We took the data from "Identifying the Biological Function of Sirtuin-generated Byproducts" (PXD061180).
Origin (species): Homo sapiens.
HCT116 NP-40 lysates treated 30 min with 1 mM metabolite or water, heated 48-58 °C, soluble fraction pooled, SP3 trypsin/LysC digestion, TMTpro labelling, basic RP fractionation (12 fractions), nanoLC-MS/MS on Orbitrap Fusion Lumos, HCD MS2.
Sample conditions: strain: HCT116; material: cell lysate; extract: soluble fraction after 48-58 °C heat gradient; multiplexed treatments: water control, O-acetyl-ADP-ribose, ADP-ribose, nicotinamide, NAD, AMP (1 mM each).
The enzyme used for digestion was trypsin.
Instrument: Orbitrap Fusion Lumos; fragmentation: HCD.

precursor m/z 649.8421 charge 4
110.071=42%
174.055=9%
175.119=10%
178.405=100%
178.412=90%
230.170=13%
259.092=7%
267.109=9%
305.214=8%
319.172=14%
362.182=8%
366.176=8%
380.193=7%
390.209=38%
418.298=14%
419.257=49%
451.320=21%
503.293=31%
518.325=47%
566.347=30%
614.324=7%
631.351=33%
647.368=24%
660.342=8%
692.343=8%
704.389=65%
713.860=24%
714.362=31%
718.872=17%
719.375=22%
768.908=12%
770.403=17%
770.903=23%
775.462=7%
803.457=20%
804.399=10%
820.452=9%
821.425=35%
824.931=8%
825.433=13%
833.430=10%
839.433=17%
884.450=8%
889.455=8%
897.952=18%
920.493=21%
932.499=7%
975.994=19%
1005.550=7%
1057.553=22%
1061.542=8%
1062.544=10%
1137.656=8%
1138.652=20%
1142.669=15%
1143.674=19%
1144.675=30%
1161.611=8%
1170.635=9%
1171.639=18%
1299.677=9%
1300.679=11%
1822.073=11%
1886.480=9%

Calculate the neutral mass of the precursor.
Subtract 1.00728 from the m/z and multiply the result by 4: 2595.339 Da.

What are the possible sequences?
[+304.2071]-NVEGVEEVHELHVW[+3.9949]QLAGSR
ID confidence: highly likely

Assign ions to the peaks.
704.389 b4+, 419.257 b1+, 518.325 b2+, 110.071 H immonium, 390.209 y4+, 821.425 y7+, 631.351 y6+, 503.293 y5+, 714.362 b10++ M+1, 647.368 b3+, 713.860 b10++, 770.903 b11++ M+1, 719.375 y12++ M+1, 1057.553 y9+, 920.493 y8+, 803.457 b5+, 770.403 b11++, 718.872 y12++, 319.172 y3+, 1300.679 y11+ M+1, 175.119 y1+, 1062.544 b7+ M+1, 804.399 y7-NH3+, 267.109 int HE, 1170.635 y10+, 1299.677 y11+, 1061.542 b7+, 305.214 whole tag, 362.182 int HEL-H2O, 366.176 int EVH, 614.324 y6-NH3+, 932.499 b6+, 380.193 int HEL, 259.092 int EE, 775.462 a5+

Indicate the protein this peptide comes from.
Proton-coupled zinc antiporter SLC30A1 (SLC30A1, Q9Y6M5), residues 362 to 381.